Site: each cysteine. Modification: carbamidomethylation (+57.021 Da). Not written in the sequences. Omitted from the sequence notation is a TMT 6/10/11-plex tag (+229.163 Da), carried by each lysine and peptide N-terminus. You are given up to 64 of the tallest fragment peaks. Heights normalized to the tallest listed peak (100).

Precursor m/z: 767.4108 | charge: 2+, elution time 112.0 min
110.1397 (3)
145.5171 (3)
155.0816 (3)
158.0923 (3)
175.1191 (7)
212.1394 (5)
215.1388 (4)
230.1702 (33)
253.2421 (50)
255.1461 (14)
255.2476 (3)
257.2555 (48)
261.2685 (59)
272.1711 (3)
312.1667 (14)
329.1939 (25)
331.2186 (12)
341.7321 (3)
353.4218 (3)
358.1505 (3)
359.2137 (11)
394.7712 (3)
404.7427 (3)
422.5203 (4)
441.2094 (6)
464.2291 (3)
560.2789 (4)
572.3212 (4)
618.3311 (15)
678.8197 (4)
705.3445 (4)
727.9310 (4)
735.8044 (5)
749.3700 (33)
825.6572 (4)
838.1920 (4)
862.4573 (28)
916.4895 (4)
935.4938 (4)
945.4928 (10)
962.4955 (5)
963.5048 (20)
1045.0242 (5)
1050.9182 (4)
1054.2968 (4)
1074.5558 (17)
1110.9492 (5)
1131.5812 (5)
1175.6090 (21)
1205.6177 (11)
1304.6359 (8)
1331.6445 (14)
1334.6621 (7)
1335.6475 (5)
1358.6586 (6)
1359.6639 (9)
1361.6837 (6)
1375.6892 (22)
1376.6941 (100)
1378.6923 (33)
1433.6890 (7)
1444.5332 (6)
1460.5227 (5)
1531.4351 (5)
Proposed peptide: ETGTMLTIEGPR
Confidence: almost certain
Chemical formula: C62[13C]4H113N16[15N]O22S
Precursor error: -0.1 ppm
Bond coverage: 9 of 11
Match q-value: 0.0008
Species: Mytilus galloprovincialis
Order taken from the database: G3-T4, I8-E9
Interpreted peaks:
y1 175.1191
y2 272.1711
y3 329.1939
y8 916.4895
y10 1074.5558
y11 1175.6090
b1 359.2137
b4 618.3311
b5 749.3700
b6 862.4573
b7 963.5048
b9 1205.6177
y1-NH3 158.0923
y2-NH3 255.1461
y3-NH3 312.1667
y4-NH3 441.2094
b7-H2O 945.4928
a1 331.2186
cleaved tag 230.1702

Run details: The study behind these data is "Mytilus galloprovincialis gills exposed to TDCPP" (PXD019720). The biological source of the sample is Mytilus galloprovincialis. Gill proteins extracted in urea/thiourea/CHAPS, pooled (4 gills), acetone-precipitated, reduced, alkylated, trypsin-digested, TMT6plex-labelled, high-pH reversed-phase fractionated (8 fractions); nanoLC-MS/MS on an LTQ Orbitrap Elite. Recorded for this sample: run type: fraction series; material: gills; mixed conditions: control, solvent control (acetone) and TDCPP 10 µg/L at 7 and 28 days; extract: high pH reversed-phase peptide fraction; fraction: fraction 3. Proteolytic enzyme: trypsin. The instrument used was LTQ Orbitrap Elite.